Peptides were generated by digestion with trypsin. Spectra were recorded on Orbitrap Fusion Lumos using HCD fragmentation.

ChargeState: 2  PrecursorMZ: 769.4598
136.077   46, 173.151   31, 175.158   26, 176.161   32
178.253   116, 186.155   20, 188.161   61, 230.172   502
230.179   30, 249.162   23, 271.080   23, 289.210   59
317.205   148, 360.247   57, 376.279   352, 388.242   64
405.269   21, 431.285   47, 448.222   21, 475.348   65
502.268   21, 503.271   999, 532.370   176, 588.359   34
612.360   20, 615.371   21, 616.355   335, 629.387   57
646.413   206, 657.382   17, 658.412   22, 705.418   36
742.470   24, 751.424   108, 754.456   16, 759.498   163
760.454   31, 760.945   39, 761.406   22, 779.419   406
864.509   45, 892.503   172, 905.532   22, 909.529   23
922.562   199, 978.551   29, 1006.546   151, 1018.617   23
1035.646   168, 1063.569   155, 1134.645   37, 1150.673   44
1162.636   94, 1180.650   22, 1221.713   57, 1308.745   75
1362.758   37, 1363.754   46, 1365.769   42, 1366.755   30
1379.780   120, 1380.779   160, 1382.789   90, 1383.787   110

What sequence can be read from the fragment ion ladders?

Neutral precursor mass: 1536.905 Da, from m/z 769.4598 at charge 2+.

The y ladder begins at 19.018 (water plus a proton) and is read from the C-terminus:
y1 376.279: +357.261 = K(+229.16)
y2 475.348: +99.069 = V
y3 532.370: +57.022 = G
y4 646.413: +114.043 = N
y5 759.498: +113.085 = L/I
y6 922.562: +163.064 = Y
y7 1035.646: +113.084 = L/I
y8 1150.673: +115.027 = D
y9 1221.713: +71.040 = A
Last y ion to whole peptide (MH+): 316.20 = S with the terminal +229.16

b series read N-terminus first; origin at a proton (1.007):
b1 317.205: +316.198 = S with the terminal +229.16
b2 388.242: +71.037 = A
b3 503.271: +115.029 = D
b4 616.355: +113.084 = L/I
b5 779.419: +163.064 = Y
b6 892.503: +113.084 = L/I
b7 1006.546: +114.043 = N
b8 1063.569: +57.023 = G
b9 1162.636: +99.067 = V
From the last b ion to the whole peptide (MH+ - H2O): 357.27 = K(+229.16)

Record: peptide [+229.1629]-SADIYLNGVK[+229.1629], matched; mass 1536.892 Da, calculated. The steps do not tell L from I, so the letters chosen there are not shown by the ladders.

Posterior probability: 0.99
Interpreted peaks:
* 376.279 = y1+
* 475.348 = y2+
* 532.370 = y3+
* 646.413 = y4+
* 759.498 = y5+
* 922.562 = y6+
* 1035.646 = y7+
* 1150.673 = y8+
* 1221.713 = y9+
* 317.205 = b1+
* 388.242 = b2+
* 503.271 = b3+
* 616.355 = b4+
* 779.419 = b5+
* 892.503 = b6+
* 1006.546 = b7+
* 1063.569 = b8+
* 1162.636 = b9+
* 629.387 = y4-NH3+
* 742.470 = y5-NH3+
* 905.532 = y6-NH3+
* 1018.617 = y7-NH3+
* 761.406 = b5-H2O+
* 289.210 = a1+
* 360.247 = a2+
* 588.359 = a4+
* 751.424 = a5+
* 864.509 = a6+
* 978.551 = a7+
* 1134.645 = a9+
* 760.454 = p-H2O++
* 760.945 = p-NH3++
* 448.222 = YLNG internal
* 136.077 = Y immonium
* 230.172 = tag ion